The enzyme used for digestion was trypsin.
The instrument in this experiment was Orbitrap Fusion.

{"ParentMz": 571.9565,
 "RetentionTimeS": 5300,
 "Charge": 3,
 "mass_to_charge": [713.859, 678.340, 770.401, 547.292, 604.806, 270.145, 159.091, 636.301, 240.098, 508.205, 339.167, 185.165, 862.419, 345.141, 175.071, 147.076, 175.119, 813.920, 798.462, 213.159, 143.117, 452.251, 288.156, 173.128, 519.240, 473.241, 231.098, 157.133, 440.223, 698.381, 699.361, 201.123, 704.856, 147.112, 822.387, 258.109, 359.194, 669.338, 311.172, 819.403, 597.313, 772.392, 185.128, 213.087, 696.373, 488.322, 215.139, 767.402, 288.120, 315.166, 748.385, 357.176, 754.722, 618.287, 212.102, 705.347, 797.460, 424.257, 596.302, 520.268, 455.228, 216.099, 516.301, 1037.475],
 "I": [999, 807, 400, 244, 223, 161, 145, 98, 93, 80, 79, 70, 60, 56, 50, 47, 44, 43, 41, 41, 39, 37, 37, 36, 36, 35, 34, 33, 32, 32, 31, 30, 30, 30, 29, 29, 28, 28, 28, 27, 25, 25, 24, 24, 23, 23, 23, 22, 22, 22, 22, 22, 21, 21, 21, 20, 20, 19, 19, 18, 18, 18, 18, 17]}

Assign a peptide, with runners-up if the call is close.
SSLAFDTIYAEGQRR
P(correct): 99%
Runners-up: -

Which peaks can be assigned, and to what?
147.08 = a2, 157.13 = internal LA-CO, 173.13 = internal SL-CO, 175.07 = b2, 175.12 = y1, 185.13 = internal LA, 201.12 = internal SL, 215.14 = internal TI, 240.10 = internal AEG-H2O, 258.11 = internal AEG, 270.15 = b3-H2O, 288.16 = b3, 359.19 = b4, 440.22 = y7++, 516.30 = y4, 547.29 = y9++, 604.81 = y10++, 669.34 = y11-H2O++, 678.34 = y11++, 699.36 = y6-NH3, 704.86 = y12-H2O++, 705.35 = y12-NH3++, 713.86 = y12++, 770.40 = y13++, 813.92 = y14++, 862.42 = y7-NH3

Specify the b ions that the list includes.
b2, b3 and b4.